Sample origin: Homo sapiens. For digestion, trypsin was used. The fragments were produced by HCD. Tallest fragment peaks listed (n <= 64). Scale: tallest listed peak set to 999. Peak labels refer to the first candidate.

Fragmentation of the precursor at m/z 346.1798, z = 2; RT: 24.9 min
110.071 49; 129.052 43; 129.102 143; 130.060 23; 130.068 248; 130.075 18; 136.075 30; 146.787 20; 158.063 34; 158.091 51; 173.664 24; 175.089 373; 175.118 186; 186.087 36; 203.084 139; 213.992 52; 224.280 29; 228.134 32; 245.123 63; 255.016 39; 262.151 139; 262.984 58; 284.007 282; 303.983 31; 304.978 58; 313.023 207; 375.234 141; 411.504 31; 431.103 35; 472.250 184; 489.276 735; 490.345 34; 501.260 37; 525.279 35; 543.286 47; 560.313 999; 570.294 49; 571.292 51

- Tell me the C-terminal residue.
  Arginine, i.e. R.

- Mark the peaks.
  y1 at 175.118 | y2 at 262.151 | y3 at 375.234 | y4 at 489.276 | y5 at 560.313 | b2 at 203.084 | y1-NH3 at 158.091 | y2-NH3 at 245.123 | y4-NH3 at 472.250 | y5-NH3 at 543.286 | a2 at 175.089 | int(AN) at 186.087 | int(NL) at 228.134

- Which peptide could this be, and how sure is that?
  1) MANLSR - secure, 99%

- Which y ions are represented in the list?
  y1, y2, y3, y4 and y5.

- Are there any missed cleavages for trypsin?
  None were missed.

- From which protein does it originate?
  BTB/POZ domain-containing protein KCTD9 (KCTD9, Q7L273), residues 242 to 247.